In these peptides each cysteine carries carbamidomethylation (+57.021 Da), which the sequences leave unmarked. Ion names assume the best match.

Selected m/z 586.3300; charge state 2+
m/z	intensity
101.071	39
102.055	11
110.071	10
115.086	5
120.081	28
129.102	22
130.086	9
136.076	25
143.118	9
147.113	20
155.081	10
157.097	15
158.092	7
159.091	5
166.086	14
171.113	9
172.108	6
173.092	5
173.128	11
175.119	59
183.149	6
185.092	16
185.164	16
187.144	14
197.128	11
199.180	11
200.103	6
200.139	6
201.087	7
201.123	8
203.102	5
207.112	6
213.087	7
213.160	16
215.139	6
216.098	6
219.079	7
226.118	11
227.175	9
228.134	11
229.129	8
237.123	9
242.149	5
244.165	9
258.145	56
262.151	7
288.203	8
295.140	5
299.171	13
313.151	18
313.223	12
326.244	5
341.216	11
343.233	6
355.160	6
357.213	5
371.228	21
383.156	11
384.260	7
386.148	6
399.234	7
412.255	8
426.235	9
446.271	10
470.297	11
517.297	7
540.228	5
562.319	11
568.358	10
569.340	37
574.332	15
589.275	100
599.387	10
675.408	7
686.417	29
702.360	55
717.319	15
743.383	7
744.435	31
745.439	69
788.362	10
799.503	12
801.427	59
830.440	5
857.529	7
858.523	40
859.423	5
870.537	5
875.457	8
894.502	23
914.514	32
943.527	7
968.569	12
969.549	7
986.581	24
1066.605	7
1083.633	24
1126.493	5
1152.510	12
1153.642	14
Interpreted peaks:
147.113: y1
589.275: y6
295.140: y6^2
702.360: y7
801.427: y8
914.514: y9
258.145: b3
371.228: b4
470.297: b5
129.102: y1-18
130.086: y1-17
343.233: a4
326.244: int. IIV
386.148: int. PCGA
Shortlist: {"SGIIVLPCGAGK": "90%"}
Molecular formula: C51H90N14O15S
Calculated monoisotopic mass: 1170.6431 Da
Observed mass: 1170.645 Da
Stretches of unproven order: S1-I3, P7-G11

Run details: The analysed material came from Nicotiana benthamiana. Sample details: material: leaf nuclear fractions and isolated Cajal bodies; extract: fluorescence-activated sorted nuclei and particles, crosslink reversed; method: label-free, Orbitrap Exploris 480, top20 HCD; pooled peak list. The protease used was trypsin. Peaks come from MaxQuant's processed lists, in which most multiply charged fragments are given as 1+.